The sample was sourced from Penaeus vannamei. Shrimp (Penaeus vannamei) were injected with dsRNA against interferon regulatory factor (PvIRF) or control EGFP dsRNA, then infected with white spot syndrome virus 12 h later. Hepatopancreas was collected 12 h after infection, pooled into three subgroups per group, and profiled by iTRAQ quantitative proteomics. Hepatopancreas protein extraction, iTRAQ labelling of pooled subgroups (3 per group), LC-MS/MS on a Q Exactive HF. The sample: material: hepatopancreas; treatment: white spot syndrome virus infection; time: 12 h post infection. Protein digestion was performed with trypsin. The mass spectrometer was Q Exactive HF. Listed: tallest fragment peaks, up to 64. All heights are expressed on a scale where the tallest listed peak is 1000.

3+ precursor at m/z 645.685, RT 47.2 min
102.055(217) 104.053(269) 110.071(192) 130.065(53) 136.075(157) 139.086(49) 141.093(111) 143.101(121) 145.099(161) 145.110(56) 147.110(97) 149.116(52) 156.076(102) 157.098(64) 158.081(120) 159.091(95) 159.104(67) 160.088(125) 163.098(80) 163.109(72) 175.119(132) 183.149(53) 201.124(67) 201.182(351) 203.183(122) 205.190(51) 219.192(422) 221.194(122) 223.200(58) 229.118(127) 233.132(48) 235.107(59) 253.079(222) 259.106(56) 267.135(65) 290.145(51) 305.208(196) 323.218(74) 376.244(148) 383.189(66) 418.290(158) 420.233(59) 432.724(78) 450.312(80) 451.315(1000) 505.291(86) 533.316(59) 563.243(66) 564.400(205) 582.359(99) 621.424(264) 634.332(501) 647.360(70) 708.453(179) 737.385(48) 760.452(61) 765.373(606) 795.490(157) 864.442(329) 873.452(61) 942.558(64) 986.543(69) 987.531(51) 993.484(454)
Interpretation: [iTRAQ8plex]-AEEMVEFSSGLK[iTRAQ8plex] (99%)
Modified residues: an iTRAQ 8-plex tag on the N-terminus and an iTRAQ 8-plex tag on K12 | Monoisotopic mass: 1934.0280 Da | Matched intensity: 48% | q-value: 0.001 | Precursor neutral mass: 1934.033 Da | Order taken from the database: A1-E2
Peaks accounted for:
y(1)	451.315
y(2)	564.400
y(3)	621.424
y(4)	708.453
y(5)	795.490
y(6)	942.558
b(2)	505.291
b(3)	634.332
b(4)	765.373
b(5)	864.442
b(6)	993.484
internal VE-CO	201.124
internal VE	229.118
internal FS	235.107
imm. E	102.055
imm. M	104.053